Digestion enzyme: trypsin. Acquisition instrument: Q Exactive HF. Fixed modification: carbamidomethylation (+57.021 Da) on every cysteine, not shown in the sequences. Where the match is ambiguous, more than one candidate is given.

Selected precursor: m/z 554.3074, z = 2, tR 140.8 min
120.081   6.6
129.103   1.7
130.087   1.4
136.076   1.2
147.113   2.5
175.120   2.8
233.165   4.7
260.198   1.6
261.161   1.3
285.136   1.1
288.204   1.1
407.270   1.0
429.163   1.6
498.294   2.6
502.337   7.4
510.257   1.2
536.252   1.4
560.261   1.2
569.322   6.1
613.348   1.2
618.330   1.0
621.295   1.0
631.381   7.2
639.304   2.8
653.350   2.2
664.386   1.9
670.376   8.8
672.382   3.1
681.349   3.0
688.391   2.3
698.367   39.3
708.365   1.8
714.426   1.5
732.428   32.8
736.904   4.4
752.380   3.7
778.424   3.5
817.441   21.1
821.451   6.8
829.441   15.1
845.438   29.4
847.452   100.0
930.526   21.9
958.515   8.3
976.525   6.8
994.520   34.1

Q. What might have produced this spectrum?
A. LFDTETLLR (99%)

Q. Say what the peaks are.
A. 175.12 is y1; 288.20 is y2; 502.34 is y4; 631.38 is y5; 732.43 is y6; 847.45 is y7; 994.52 is y8; 261.16 is b2; 829.44 is y7-H2O; 233.17 is a2; 120.08 is imm F
Probably co-isolated: RMPLAEFLK, 2+, precursor 552.82. Ions: 147.11 is y1; 260.20 is y2; 407.27 is y3; 569.32 is b5; 698.37 is b6; 845.44 is b7; 958.52 is b8